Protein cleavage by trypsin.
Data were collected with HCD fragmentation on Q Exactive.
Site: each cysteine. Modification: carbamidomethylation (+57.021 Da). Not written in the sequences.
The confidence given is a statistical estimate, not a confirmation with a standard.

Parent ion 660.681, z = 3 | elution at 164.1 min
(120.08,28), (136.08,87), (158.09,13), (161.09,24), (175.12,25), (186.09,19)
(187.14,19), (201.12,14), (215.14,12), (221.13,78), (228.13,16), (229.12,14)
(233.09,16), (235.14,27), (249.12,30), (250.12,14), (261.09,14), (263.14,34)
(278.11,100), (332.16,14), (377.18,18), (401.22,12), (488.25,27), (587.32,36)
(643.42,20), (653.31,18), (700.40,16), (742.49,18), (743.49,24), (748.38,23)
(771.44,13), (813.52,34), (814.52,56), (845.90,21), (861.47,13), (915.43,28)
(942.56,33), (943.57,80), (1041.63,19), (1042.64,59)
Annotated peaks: y8 748.38, y9 861.47, b2 215.14, a2 187.14, imm. F 120.08
Sequence: TLAFSSDNIAVLSGAAESVK (confidence 60%); or another sequence or form (confidence 40%)
Likely co-fragmented peptide: YNVEAVELLIR/2 at m/z 659.87, with y1 175.12, b2 278.11, b3 377.18, y5 643.42, y6 742.49, y7 813.52, y8 942.56, y9 1041.63